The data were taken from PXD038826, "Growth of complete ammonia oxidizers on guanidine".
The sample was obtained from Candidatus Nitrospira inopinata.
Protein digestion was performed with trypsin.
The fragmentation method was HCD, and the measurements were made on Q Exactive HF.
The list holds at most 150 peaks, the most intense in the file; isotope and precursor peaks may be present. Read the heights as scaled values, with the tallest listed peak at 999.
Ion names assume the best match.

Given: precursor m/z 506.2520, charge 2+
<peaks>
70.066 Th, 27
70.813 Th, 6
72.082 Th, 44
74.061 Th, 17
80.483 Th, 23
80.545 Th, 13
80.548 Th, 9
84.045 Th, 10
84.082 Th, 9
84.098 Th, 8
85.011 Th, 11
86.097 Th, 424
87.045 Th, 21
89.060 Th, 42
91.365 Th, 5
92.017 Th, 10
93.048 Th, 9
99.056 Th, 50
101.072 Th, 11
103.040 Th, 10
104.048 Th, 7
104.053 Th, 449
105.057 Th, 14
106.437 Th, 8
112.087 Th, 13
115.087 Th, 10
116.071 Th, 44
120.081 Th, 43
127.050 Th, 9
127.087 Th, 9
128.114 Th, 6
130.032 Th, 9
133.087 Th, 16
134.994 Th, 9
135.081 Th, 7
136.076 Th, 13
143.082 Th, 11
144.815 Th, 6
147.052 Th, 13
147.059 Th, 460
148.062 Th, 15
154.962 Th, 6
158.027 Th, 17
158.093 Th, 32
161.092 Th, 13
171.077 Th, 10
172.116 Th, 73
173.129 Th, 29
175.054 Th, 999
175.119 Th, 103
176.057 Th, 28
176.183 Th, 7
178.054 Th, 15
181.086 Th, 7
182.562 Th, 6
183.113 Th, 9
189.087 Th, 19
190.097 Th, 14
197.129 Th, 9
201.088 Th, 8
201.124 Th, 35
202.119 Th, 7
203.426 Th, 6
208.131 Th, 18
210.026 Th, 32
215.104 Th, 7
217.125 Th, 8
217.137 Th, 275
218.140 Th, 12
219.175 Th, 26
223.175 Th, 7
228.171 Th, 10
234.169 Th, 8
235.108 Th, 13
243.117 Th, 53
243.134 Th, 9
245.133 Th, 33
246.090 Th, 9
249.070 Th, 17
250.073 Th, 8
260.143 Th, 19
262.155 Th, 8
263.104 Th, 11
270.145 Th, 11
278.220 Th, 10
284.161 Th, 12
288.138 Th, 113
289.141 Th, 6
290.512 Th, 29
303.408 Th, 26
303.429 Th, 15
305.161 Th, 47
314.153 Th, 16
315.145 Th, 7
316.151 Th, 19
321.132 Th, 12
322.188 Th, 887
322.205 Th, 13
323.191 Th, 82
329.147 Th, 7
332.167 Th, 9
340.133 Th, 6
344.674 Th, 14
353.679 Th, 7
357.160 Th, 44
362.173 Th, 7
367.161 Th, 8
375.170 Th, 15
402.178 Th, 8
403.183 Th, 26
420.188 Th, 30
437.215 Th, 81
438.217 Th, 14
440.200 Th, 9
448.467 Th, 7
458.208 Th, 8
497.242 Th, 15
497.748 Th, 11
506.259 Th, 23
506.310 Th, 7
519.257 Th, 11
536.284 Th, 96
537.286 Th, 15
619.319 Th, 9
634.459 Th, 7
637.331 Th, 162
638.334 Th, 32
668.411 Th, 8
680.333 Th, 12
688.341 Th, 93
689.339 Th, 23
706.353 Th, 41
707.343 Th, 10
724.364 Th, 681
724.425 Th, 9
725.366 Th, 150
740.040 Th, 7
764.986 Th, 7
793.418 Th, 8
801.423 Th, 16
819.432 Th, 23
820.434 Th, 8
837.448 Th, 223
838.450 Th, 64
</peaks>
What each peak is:
175.054 b1
322.188 y2
724.364 y6
147.059 a1
104.053 Imm-M
86.097 Imm-L/I
837.448 y7
637.331 y5
725.366 y6 iso1
288.138 b2
175.119 y1
536.284 y4
323.191 y2 iso1
437.215 y3
838.450 y7 iso1
305.161 y2-NH3
357.160 b3-H2O
72.082 Imm-V
120.081 Imm-F
706.353 y6-H2O
201.124 internal-IS
638.334 y5 iso1
158.093 y1-NH3
420.188 y3-NH3
173.129 internal-IS-CO
176.057 b1 iso1
403.183 internal-STVD
819.432 y7-H2O
189.087 internal-ST
260.143 a2
316.151 internal-TVD
74.061 Imm-T
148.062 a1 iso1
375.170 b3
537.286 y4 iso1
497.242 parent-H2O++
438.217 y3 iso1
105.057 Imm-M iso1
161.092 internal-ST-CO
235.108 internal-DF-CO
112.087 Imm-R-NH3
263.104 internal-DF
497.748 parent-H2O++ iso1
519.257 y4-NH3
171.077 internal-ST-H2O
707.343 y6-NH3
183.113 internal-IS-H2O
619.319 y5-H2O
820.434 y7-H2O iso1
458.208 b4-H2O
353.679 y6-H2O++
215.104 internal-VD
362.173 internal-VDF
289.141 b2 iso1
Call: [+43.0058]-MISTVDFR
Confidence in the match: 90%
Modifications: carbamylation on the N-terminus
Calculated mass: 1010.4855 Da
Mass error: +3.9 ppm
Explained intensity: 78%
Organism: Candidatus Nitrospira